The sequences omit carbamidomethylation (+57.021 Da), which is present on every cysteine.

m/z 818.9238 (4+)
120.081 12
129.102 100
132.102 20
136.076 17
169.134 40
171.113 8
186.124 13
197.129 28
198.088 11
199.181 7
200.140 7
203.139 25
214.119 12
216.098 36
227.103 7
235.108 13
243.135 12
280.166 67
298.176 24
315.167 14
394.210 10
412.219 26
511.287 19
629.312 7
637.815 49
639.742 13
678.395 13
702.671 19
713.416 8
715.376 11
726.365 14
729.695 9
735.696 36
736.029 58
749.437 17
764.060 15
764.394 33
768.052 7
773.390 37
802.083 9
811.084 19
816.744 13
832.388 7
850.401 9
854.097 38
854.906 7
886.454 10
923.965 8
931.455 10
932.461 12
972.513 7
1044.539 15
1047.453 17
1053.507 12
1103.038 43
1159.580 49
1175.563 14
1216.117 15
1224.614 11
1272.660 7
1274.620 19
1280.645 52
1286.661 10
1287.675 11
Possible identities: {"DSTAKENTAEKVPEKFASGDVILEPVTNVAL": "90%"}
Mass error: -5.0 ppm; Share of listed intensity explained: 58%; Bond coverage: 12 of 30; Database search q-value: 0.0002; From protein: Uncharacterized protein LOC113504913 (LOC113504913, A0A7E5WSE6); Order not fixed by the main ion series: D1-E10, P13-A17, S18-D20, V26-V29
Annotation:
* 280.166 = internal PVT-H2O
* 736.029 = b21^3 iso1
* 1280.645 = b24^2
* 1159.580 = b22^2
* 637.815 = b12^2
* 1103.038 = b21^2
* 854.097 = b24^3
* 773.390 = b22^3
* 216.098 = internal ASG
* 735.696 = b21^3
* 412.219 = internal PVTN
* 203.139 = y2
* 298.176 = internal PVT
* 132.102 = y1
* 811.084 = b23^3
* 702.671 = b20^3
* 1274.620 = b12
* 511.287 = internal PVTNV
* 1047.453 = b10
* 1216.117 = b23^2
* 1175.563 = b11
* 315.167 = internal VTN
* 1053.507 = b20^2
* 120.081 = imm(F)
* 198.088 = internal ASG-H2O
* 886.454 = b25^3
* 923.965 = b17^2
* 713.416 = y7

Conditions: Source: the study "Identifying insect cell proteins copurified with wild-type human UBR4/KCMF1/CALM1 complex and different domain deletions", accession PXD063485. Derived from Trichoplusia ni. Sample details: strain: High Five cells; material: purified recombinant human UBR4/KCMF1/CALM1 complex with copurified insect proteins; extract: HisTrap affinity and size-exclusion purification. Digested with Asp-N. Data were collected with HCD fragmentation on Orbitrap Exploris 480.